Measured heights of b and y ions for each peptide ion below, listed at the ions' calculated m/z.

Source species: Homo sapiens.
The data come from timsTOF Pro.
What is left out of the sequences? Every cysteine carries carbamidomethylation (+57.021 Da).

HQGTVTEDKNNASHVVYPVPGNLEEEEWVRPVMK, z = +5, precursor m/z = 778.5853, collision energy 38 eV
<peaks>
266.125 | 14 [b2]
278.153 | 23 [y2]
323.146 | 25 [b3]
377.222 | 7 [y3]
424.194 | 38 [b4]
458.265 | 35 [y7++]
474.274 | 15 [y4]
523.262 | 31 [b5]
555.762 | 36 [b10++]
587.308 | 18 [y9++]
624.310 | 19 [b6]
630.376 | 21 [y5]
691.818 | 23 [b13++]
716.350 | 8 [y11++]
729.444 | 31 [y6]
753.353 | 40 [b7]
760.348 | 28 [b14++]
772.893 | 31 [y12++]
809.882 | 38 [b15++]
829.914 | 23 [y13++]
858.425 | 25 [y14++]
859.416 | 100 [b16++]
868.380 | 15 [b8]
906.951 | 86 [y15++]
915.523 | 22 [y7]
940.948 | 18 [b17++]
956.485 | 15 [y16++]
989.474 | 14 [b18++]
996.474 | 6 [b9]
1005.012 | 53 [y17++]
1039.009 | 21 [b19++]
1044.566 | 16 [y8]
1086.543 | 6 [y18++]
1087.535 | 30 [b20++]
1116.046 | 30 [b21++]
1173.609 | 21 [y9]
1431.694 | 13 [y11]
</peaks>

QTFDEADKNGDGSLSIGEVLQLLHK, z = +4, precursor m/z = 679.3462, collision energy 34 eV
<peaks>
230.114 | 43 [b2]
284.172 | 41 [y2]
397.256 | 100 [y3]
425.779 | 33 [y7++]
468.209 | 50 [b8++]
492.209 | 29 [b4]
510.340 | 31 [y4]
518.811 | 53 [y9++]
525.230 | 25 [b9++]
575.353 | 17 [y10++]
611.255 | 37 [b11++]
618.869 | 52 [y11++]
621.251 | 18 [b5]
638.398 | 49 [y5]
639.765 | 33 [b12++]
675.411 | 14 [y12++]
683.281 | 28 [b13++]
692.289 | 21 [b6]
747.438 | 14 [y14++]
751.482 | 32 [y6]
783.339 | 31 [b15++]
804.951 | 32 [y15++]
807.316 | 20 [b7]
850.551 | 25 [y7]
890.484 | 30 [y17++]
979.594 | 7 [y8]
982.448 | 15 [b19++]
1036.615 | 59 [y9]
1038.990 | 6 [b20++]
1049.453 | 14 [b9]
1149.699 | 7 [y10]
1169.598 | 14 [y22++]
</peaks>

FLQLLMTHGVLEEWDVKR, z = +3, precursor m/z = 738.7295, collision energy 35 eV
<peaks>
261.160 | 92 [b2]
303.214 | 59 [y2]
389.218 | 36 [b3]
402.282 | 94 [y3]
481.241 | 85 [y7++]
502.302 | 74 [b4]
517.309 | 17 [y4]
570.815 | 100 [b10++]
684.357 | 77 [y11++]
703.389 | 68 [y5]
734.881 | 67 [y12++]
756.400 | 61 [b13++]
800.401 | 65 [y13++]
832.431 | 85 [y6]
856.943 | 48 [y14++]
913.485 | 76 [y15++]
961.474 | 20 [y7]
977.514 | 41 [y16++]
1034.056 | 80 [y17++]
1074.558 | 67 [y8]
1230.648 | 79 [y10]
</peaks>